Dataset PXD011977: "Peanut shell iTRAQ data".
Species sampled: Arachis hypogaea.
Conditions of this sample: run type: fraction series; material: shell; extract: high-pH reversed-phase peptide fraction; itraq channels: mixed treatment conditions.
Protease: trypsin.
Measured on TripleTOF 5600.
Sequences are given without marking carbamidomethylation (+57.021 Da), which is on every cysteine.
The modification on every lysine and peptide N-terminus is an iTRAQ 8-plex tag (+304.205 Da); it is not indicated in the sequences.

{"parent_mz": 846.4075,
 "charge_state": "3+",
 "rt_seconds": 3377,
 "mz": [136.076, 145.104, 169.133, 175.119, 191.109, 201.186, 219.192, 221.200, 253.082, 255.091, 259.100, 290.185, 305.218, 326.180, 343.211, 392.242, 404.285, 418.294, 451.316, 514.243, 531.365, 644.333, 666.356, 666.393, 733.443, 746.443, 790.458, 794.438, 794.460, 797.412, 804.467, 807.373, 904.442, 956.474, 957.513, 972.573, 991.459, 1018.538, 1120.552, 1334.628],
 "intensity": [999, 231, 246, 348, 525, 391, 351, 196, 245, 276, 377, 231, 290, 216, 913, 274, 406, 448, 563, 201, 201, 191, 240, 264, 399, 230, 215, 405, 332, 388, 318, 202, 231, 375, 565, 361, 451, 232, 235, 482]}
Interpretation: VFDQYYVDVLSPYWDPAR
Confidence: 0.99
Modified residues: only the fixed ones
Intensity explained: 44%
Backbone bonds with an ion: 12 of 17
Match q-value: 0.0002
Order taken from the database: F2-D3, V7-D8, V9-L10, W14-D15, P16-A17
What each peak is:
- immonium Y, 136.08
- y1, 175.12
- intact tag, 305.22
- y3-NH3, 326.18
- y3, 343.21
- b1, 404.29
- y5, 644.33
- b3, 666.39
- b4, 794.44
- y6, 807.37
- y7, 904.44
- b5, 957.51
- y8, 991.46
- b6, 1120.55
- b8, 1334.63